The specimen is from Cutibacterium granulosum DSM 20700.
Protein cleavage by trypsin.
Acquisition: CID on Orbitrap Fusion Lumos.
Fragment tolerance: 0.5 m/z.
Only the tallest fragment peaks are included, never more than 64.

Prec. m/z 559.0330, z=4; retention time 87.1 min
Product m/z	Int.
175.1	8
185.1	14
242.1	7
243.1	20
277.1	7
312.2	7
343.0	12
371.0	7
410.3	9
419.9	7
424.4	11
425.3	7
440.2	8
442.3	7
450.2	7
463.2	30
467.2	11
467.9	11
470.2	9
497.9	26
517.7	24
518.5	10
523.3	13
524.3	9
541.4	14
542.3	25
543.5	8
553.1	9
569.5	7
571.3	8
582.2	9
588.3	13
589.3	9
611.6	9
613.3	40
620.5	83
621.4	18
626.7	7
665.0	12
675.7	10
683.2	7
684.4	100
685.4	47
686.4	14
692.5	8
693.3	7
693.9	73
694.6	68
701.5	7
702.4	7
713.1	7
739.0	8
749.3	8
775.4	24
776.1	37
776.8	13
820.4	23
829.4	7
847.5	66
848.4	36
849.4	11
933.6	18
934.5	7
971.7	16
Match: IELADAAYFEGNTHIYLHR
Match confidence: 99%
Next best: -
Mods: none
Elemental formula: C102H149N27O30
Matched intensity: 56%
Backbone bonds with an ion: 12 of 18
Protein: Elongation factor Ts (tsf, U1F3E8)
Position in protein: 132-150
Species: Cutibacterium granulosum
Order taken from the database: I1-E2, A4-D5, E10-T13, Y16-L17
Fragment annotation: 175.1 y1; 243.1 b2; 312.2 y2; 419.9 y6²⁺; 463.2 y11³⁺; 497.9 b9²⁺; 542.3 b5; 571.3 y4-NH3; 588.3 y4; 613.3 b6; 620.5 y10²⁺; 626.7 y16³⁺; 684.4 b7; 685.4 b7 iso1; 693.9 y11²⁺; 701.5 y5; 775.4 y12²⁺; 820.4 y6-H2O; 829.4 b8-H2O; 847.5 b8; 848.4 b8 iso1